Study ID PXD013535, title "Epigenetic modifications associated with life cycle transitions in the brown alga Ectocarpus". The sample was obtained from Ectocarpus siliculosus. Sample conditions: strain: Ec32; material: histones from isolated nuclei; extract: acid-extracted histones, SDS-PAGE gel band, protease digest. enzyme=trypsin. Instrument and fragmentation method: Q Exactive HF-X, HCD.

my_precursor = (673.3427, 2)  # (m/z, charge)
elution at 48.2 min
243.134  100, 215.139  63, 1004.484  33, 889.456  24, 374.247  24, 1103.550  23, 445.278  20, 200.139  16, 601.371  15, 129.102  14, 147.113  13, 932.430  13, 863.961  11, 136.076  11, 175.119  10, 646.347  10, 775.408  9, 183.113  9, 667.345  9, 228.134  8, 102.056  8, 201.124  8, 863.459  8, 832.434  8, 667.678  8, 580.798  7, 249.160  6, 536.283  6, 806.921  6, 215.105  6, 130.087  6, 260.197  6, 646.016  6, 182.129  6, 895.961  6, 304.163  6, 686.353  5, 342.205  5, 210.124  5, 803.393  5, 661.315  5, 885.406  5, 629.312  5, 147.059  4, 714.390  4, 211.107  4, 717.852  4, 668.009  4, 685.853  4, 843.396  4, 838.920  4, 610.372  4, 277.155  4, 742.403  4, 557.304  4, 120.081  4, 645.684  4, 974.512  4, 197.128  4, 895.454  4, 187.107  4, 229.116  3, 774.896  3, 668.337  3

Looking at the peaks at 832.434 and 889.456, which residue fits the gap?
A gap of 57.022 fits glycine (G), residue mass 57.021.

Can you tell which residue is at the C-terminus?
K (lysine).

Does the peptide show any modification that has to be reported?
Yes, namely propionamide on C7.

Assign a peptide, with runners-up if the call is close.
1. LEVDGGC[+71.0371]GVANIK - 0.90

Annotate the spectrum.
102.056,imm(E)
129.102,y1-18
130.087,y1-17
147.113,y1
187.107,int VD-28
200.139,int NI-28
201.124,int EV-28
211.107,int EV-18
215.105,int VD
215.139,a2
228.134,int NI
229.116,int EV
243.134,b2
260.197,y2
342.205,b3
445.278,y4
601.371,y6
775.408,y7
832.434,y8
889.456,y9
1004.484,y10
1103.550,y11

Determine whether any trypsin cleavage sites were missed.
None present.